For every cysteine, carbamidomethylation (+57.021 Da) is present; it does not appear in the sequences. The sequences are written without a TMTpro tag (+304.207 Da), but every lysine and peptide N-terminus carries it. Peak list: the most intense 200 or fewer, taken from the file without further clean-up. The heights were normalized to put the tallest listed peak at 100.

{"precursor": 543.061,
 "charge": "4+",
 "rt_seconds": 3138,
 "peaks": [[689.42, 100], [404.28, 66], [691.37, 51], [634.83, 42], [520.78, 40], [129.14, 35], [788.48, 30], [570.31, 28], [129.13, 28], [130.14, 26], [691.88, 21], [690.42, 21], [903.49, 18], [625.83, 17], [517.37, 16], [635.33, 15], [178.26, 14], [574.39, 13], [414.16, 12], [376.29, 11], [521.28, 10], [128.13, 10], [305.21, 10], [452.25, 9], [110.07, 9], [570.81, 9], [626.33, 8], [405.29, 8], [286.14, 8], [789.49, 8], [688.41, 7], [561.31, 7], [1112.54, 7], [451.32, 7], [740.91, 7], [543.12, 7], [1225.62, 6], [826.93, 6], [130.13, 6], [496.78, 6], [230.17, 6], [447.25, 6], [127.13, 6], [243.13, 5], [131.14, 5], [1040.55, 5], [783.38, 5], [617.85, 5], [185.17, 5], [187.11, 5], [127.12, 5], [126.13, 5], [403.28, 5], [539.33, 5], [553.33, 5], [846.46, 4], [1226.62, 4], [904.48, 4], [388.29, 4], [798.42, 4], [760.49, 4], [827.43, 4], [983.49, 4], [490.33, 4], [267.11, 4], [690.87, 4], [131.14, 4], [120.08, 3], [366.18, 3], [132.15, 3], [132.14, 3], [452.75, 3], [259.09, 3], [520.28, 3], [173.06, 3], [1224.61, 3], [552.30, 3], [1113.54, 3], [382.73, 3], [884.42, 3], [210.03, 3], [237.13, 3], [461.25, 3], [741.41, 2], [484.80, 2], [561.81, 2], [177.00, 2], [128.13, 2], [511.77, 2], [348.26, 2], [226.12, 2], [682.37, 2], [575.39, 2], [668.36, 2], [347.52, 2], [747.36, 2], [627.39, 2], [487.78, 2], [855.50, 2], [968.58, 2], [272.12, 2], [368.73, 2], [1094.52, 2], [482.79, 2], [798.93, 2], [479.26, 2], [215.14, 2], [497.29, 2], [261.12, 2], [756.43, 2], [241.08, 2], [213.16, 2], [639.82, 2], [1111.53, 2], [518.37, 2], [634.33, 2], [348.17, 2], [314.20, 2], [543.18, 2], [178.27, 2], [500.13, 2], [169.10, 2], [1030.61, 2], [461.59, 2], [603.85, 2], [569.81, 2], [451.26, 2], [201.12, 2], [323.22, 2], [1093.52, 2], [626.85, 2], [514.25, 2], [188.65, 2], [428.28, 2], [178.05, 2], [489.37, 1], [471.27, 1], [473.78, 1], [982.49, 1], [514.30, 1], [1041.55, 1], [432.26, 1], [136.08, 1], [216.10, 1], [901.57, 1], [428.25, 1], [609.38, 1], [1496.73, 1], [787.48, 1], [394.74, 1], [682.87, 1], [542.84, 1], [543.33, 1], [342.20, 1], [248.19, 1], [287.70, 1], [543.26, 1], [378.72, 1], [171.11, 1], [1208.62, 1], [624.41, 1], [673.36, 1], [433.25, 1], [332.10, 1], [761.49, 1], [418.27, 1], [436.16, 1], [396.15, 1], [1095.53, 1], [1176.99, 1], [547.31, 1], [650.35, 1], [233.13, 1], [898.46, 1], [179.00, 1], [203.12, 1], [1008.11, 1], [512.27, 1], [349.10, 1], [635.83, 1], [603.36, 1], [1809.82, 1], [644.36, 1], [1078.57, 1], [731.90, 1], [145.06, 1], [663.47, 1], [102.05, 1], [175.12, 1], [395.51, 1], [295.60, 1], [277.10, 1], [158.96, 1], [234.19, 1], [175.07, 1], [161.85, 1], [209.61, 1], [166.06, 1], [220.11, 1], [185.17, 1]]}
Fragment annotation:
277.10  y2
414.16  y3
846.46  y4
903.49  y5
452.25  y5++
1040.55  y6
520.78  y6++
347.52  y6+++
570.31  y7++
634.83  y8++
691.37  y9++
461.25  y9+++
740.91  y10++
798.42  y11++
826.93  y12++
404.28  b1
517.37  b2
574.39  b3
689.42  b4
788.48  b5
901.57  b6
1030.61  b7
259.09  y2-H2O
396.15  y3-H2O
511.77  y6-H2O++
561.31  y7-H2O++
625.83  y8-H2O++
682.37  y9-H2O++
731.90  y10-H2O++
376.29  a1
489.37  a2
760.49  a5
145.06  int GD-CO
171.11  int LG
173.06  int GD
185.17  int VI-CO
213.16  int VI
215.14  int IE-CO
237.13  int VH
243.13  int IE
267.11  int HE
272.12  int GDV
286.14  int LGD
342.20  int VIE
348.17  int EVH-H2O
366.18  int EVH
479.26  int IEVH
490.33  int GK
627.39  int HGK
756.43  int GKHE
102.05  immonium E
110.07  immonium H
305.21  intact tag
126.13  tag reporter
127.12  tag reporter
127.13  tag reporter
128.13  tag reporter
128.13  tag reporter
129.13  tag reporter
129.14  tag reporter
130.13  tag reporter
130.14  tag reporter
131.14  tag reporter
131.14  tag reporter
132.14  tag reporter
132.15  tag reporter
405.29  b1 isotope
452.75  y5++ isotope
461.59  y9+++ isotope
512.27  y6-H2O++ isotope
518.37  b2 isotope
521.28  y6++ isotope
561.81  y7-H2O++ isotope
570.81  y7++ isotope
575.39  b3 isotope
626.33  y8-H2O++ isotope
635.33  y8++ isotope
635.83  y8++ 2nd isotope
682.87  y9-H2O++ isotope
690.42  b4 isotope
691.88  y9++ isotope
741.41  y10++ isotope
761.49  a5 isotope
789.49  b5 isotope
798.93  y11++ isotope
827.43  y12++ isotope
1041.55  y6 isotope
ID: VLGDVIEVHGKHEE
Confidence in the match: 0.99
Elemental formula: C84[13C]14H159N21[15N]4O29
Bonds covered: 12 of 13
Protein match: Alpha-crystallin B chain (Cryab, P23927)
Organism: Mus musculus
Observed mass: 2168.215 Da
Order not fixed by the main ion series: none

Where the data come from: The sample comes from Mus musculus. Recorded for this sample: material: heart. Proteins were digested with trypsin. Fragmentation by HCD; spectra measured on Orbitrap Fusion Lumos.